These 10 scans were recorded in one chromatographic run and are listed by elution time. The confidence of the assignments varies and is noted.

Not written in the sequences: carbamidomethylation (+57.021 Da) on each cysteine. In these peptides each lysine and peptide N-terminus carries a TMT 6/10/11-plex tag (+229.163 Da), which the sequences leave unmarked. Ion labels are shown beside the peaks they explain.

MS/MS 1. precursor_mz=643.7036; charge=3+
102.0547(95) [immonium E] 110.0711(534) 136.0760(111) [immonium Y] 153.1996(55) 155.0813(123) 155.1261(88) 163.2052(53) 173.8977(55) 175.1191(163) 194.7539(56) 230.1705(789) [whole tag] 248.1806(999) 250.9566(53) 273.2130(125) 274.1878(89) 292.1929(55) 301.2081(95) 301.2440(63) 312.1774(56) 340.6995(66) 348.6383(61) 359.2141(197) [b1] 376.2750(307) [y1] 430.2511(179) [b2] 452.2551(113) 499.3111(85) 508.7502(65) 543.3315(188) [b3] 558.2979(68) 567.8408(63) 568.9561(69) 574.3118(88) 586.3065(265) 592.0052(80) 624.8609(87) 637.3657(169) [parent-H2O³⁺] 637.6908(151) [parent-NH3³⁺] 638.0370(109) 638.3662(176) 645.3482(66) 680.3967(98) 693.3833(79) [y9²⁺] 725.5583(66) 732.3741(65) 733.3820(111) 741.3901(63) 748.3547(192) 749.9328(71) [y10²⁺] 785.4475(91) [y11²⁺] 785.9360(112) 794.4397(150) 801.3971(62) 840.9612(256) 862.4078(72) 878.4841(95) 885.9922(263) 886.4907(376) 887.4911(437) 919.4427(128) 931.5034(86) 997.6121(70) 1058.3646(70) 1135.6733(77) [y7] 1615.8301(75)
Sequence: EAIYSGYIRNRK at M+1 [0.25]; else EAIYSGYIRN[Deamidated]RK [0.05]
Either deamidation, or the instrument picked a heavier isotope.
Precursor neutral mass: 1928.089 Da (M+1 peak)

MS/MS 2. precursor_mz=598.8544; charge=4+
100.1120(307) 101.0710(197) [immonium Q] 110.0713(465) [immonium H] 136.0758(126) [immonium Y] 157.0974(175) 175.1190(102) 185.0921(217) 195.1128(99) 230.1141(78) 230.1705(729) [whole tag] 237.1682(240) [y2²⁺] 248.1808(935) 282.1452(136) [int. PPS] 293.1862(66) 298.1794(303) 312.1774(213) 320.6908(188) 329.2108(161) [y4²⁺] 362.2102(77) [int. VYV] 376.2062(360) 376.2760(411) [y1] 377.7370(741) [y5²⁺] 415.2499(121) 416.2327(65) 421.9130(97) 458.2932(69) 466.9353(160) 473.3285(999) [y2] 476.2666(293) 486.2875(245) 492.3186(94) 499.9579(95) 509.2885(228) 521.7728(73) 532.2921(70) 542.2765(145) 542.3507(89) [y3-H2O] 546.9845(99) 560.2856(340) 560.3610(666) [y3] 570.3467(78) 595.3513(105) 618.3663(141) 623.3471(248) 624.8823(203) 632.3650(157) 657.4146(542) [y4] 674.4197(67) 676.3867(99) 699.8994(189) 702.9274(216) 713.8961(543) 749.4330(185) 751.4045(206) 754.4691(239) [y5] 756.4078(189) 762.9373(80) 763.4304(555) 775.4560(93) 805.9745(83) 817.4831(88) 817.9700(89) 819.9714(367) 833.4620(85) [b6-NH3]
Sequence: ARGQAHQPSVYVLPPSPK at M+2 [0.50]
Precursor neutral mass: 2391.388 Da (M+2 peak)

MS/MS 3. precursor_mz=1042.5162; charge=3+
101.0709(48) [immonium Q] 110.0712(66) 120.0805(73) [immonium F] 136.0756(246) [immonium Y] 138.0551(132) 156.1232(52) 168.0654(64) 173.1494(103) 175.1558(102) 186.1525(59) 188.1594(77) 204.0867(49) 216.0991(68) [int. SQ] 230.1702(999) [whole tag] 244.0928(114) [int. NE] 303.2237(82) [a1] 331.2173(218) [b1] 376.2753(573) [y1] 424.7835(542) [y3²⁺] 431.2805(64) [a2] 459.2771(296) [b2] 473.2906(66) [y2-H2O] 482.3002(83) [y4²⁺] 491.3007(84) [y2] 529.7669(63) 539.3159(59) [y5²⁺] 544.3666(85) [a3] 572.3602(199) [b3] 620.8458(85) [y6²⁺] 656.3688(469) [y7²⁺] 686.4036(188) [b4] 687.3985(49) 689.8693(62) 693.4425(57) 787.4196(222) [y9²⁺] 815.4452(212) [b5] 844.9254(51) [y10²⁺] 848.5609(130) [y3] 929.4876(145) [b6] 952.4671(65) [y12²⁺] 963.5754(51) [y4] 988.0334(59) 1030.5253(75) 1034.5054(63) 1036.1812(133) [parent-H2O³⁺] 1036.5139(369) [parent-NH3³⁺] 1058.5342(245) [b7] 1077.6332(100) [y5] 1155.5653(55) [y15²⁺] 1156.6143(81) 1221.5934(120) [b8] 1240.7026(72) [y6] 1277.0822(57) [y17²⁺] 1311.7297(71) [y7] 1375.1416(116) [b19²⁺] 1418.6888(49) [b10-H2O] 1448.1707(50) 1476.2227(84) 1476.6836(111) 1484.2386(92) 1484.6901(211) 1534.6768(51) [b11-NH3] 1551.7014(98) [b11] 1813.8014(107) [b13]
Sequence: TQLNENEYSQDFDAYNDKDK at M+1 [0.99]
Modified residues: only the fixed ones | Monoisotopic mass: 3123.5241 Da | Intensity explained: 80% | Precursor neutral mass: 3124.527 Da (M+1 peak)

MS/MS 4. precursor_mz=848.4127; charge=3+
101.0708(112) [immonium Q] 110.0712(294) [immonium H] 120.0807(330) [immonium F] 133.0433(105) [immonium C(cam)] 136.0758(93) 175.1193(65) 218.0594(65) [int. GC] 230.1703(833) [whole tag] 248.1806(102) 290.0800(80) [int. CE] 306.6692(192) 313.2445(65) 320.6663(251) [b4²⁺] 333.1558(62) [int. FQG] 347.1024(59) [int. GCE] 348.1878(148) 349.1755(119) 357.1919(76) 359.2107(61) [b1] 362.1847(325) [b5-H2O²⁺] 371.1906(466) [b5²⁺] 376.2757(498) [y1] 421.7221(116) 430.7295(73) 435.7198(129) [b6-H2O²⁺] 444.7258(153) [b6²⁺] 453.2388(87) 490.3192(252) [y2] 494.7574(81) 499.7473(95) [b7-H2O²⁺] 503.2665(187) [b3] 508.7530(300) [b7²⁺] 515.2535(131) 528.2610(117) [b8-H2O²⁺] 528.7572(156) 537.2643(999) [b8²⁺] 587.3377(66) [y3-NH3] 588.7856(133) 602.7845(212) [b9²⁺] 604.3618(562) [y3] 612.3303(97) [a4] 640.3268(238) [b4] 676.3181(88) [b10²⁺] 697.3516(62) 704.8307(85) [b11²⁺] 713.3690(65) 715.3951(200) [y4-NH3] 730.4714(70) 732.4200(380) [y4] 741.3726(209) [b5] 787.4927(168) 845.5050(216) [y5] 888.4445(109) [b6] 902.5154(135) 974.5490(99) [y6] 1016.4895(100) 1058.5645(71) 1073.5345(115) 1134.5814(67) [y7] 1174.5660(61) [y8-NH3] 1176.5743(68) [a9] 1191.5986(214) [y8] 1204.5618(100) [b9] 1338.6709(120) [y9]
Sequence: EGSHTFQGMFGCELQNNK at M+1 [0.99]
Modified residues: only the fixed ones | Monoisotopic mass: 2541.2146 Da | Intensity explained: 79% | Precursor neutral mass: 2542.216 Da (M+1 peak)

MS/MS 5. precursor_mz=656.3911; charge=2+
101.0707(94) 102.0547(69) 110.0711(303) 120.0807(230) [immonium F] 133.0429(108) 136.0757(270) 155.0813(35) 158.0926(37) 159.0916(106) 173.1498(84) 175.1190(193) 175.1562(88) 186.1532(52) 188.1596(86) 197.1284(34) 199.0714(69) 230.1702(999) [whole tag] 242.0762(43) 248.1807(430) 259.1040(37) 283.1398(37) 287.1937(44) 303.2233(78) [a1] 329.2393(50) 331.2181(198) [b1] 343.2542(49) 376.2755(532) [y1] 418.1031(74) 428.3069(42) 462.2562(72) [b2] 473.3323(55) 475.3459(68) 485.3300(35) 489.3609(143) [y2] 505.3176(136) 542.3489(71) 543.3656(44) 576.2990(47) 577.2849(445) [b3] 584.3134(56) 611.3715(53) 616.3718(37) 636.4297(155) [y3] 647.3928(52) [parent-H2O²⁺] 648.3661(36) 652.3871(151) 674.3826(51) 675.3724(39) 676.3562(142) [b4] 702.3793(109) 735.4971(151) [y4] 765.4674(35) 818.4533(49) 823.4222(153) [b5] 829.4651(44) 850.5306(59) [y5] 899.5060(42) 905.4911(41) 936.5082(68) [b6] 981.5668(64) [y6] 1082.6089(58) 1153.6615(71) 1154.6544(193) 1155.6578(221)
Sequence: TMN[Deamidated]VFLK [0.99]
Modified residues: deamidation on N3 | Monoisotopic mass: 1310.7674 Da | Intensity explained: 46% | Precursor neutral mass: 1310.768 Da

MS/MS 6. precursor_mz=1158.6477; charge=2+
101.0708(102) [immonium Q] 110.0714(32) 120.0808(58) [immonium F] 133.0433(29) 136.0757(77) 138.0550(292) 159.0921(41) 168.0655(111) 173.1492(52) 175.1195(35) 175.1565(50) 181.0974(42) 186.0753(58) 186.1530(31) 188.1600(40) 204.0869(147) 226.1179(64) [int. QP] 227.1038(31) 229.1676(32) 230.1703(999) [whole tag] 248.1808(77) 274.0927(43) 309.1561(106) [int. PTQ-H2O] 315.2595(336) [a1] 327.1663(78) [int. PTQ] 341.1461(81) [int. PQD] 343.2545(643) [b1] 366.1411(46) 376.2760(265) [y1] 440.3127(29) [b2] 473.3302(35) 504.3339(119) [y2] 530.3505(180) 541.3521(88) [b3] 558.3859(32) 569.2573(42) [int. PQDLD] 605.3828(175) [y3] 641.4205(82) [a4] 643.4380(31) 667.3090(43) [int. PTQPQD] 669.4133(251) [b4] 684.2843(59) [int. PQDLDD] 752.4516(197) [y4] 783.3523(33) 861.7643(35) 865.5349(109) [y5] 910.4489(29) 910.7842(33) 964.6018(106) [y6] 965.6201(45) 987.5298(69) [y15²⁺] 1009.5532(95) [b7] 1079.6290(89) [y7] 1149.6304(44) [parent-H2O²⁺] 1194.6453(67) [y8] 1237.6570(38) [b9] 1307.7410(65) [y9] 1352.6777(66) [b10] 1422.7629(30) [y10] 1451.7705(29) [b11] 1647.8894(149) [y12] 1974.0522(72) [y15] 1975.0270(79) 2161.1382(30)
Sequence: LPTQPQDLDDVIFTQK [0.99]
Modified residues: only the fixed ones | Monoisotopic mass: 2315.2779 Da | Intensity explained: 73% | Precursor neutral mass: 2315.281 Da

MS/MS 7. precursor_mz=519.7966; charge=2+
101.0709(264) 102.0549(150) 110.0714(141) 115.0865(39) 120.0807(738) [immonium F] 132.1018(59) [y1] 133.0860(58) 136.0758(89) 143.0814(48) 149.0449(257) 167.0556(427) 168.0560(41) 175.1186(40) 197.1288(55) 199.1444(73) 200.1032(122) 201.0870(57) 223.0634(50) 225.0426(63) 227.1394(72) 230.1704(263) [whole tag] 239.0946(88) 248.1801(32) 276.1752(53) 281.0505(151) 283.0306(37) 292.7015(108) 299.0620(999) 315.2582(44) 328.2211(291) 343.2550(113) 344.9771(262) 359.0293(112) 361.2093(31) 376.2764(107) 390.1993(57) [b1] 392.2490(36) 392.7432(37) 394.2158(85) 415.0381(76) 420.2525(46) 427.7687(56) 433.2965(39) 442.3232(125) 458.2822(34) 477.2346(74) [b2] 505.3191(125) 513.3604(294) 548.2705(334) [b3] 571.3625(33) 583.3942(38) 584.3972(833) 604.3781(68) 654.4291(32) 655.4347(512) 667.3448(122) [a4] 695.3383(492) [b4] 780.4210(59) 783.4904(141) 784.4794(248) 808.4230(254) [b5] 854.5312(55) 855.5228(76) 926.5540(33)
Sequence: CSAFLVL [0.95]
Modified residues: only the fixed ones | Monoisotopic mass: 1037.5782 Da | Intensity explained: 24% | Precursor neutral mass: 1037.579 Da

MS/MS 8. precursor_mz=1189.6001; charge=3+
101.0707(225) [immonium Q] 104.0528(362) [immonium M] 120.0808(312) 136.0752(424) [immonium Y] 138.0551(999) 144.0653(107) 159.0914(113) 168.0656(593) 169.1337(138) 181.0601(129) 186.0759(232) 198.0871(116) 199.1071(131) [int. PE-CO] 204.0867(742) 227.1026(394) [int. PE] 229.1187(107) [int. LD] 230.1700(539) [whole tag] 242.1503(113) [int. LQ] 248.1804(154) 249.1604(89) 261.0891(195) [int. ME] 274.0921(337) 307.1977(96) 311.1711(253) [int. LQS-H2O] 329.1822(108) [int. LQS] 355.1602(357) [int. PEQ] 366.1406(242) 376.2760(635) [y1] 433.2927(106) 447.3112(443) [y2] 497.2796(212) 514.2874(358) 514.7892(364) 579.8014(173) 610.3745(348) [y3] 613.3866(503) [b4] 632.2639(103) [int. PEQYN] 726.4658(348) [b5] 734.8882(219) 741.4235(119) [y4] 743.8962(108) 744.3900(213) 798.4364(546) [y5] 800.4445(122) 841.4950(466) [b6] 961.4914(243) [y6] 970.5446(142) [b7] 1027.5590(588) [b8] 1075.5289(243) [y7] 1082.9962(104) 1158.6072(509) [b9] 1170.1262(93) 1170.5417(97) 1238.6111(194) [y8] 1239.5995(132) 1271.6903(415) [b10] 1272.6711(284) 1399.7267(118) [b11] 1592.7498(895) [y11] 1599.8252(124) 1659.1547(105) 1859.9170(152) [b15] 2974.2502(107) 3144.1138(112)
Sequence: GNIVLDEGMLQSLMELPEQYNYGMYAK at M+2 [0.99]
Modified residues: only the fixed ones | Monoisotopic mass: 3563.7756 Da | Intensity explained: 58% | Precursor neutral mass: 3565.778 Da (M+2 peak)

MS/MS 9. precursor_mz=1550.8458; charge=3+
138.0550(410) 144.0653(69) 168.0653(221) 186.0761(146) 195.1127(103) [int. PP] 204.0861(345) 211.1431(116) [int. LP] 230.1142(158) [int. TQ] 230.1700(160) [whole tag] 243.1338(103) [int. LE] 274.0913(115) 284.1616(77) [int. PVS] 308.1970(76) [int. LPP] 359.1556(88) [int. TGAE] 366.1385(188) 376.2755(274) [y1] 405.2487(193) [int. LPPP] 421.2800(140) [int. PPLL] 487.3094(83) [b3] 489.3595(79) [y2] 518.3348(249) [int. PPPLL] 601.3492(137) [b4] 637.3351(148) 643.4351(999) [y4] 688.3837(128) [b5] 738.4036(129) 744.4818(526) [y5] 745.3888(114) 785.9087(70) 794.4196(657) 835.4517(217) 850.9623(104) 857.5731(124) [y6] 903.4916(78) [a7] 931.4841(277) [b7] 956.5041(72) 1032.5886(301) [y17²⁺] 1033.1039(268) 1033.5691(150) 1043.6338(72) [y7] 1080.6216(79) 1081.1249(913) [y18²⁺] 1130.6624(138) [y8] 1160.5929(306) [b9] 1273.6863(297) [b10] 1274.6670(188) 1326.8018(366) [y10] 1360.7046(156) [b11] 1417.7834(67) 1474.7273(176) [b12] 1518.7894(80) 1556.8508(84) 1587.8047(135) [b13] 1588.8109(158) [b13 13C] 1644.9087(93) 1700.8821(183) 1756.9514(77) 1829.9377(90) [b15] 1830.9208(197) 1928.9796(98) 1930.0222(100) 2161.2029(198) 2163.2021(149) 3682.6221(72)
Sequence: SGLNSGWTQLSNLLEVTGAESLPPPLLSTEPVSWITPGLK at M+3 [0.60]; else SGLNSGWTQLSN[Deamidated]LLEVTGAESLPPPLLSTEPVSWITPGLK at M+2 [0.40]
Either deamidation, or the instrument picked a heavier isotope.
Precursor neutral mass: 4649.516 Da (M+3 peak)

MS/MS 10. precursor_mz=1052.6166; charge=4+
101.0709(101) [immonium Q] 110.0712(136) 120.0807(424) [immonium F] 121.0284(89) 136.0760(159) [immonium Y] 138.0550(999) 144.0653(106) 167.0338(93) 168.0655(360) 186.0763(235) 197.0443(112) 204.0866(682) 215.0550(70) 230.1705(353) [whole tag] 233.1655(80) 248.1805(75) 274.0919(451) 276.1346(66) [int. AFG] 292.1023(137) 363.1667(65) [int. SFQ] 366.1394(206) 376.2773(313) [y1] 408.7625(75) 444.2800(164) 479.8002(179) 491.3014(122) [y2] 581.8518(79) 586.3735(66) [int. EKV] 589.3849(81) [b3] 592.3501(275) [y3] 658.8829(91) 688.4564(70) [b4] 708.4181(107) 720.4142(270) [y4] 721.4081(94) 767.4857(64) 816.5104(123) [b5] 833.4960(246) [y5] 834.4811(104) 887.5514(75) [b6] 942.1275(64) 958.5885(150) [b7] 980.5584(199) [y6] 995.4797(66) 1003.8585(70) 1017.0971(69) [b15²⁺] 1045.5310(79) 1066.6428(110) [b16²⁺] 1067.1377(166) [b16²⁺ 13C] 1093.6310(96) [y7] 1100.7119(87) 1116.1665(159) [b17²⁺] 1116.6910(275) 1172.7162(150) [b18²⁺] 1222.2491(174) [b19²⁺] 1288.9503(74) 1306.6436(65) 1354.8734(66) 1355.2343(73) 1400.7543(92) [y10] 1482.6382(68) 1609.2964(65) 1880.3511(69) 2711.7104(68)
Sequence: FVIVQAAFGATVLEKVVLVSFQSGYLFIQTDK at M+2 [0.98]
Modified residues: only the fixed ones | Monoisotopic mass: 4204.4160 Da | Intensity explained: 41% | Precursor neutral mass: 4206.437 Da (M+2 peak)

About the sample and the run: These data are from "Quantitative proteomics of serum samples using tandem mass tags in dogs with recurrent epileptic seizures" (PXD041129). Source organism: Canis lupus. Cleaved with trypsin. Analysis was carried out on Q Exactive.